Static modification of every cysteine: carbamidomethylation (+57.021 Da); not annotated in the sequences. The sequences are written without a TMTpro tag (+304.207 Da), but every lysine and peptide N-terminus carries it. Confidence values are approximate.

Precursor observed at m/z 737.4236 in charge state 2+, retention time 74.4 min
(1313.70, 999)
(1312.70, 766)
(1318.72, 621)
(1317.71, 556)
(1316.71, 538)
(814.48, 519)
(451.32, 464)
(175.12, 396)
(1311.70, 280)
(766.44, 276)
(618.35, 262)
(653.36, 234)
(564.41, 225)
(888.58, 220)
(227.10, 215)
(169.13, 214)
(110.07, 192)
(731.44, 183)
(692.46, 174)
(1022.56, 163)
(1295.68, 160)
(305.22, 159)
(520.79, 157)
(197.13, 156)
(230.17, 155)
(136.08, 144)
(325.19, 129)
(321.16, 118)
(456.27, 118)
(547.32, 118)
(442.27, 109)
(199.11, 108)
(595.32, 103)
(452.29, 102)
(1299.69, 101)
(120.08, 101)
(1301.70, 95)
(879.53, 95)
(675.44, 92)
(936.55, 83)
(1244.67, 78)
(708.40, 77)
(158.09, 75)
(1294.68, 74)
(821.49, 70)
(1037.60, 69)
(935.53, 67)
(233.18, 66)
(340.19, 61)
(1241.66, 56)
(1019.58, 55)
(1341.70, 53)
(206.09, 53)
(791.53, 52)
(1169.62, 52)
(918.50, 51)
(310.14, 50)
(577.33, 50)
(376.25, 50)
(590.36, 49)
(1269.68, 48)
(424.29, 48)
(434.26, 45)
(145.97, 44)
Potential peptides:
  FSNLLGTVYR [high, 99%]
Modifications: only the fixed ones | Formula: C62[13C]7H109N15[15N]2O18 | Calculated mass: 1472.8312 Da | Bond coverage: 8 of 9 | Taxon: Homo sapiens
Peak assignments:
120.08: imm(F)
136.08: imm(Y)
158.09: y1-NH3
175.12: y1
305.22: cleaved tag
321.16: y2-NH3
424.29: a1
452.29: b1
595.32: y5
653.36: b3
708.40: y6
766.44: b4
821.49: y7
879.53: b5
918.50: y8-NH3
935.53: y8
936.55: b6
1019.58: b7-H2O
1022.56: y9
1037.60: b7

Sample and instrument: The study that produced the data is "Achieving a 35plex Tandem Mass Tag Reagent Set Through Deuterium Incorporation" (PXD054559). The sample under study is from Homo sapiens. The sample: material: cells. Cleavage enzyme: trypsin. Fragmentation method: HCD.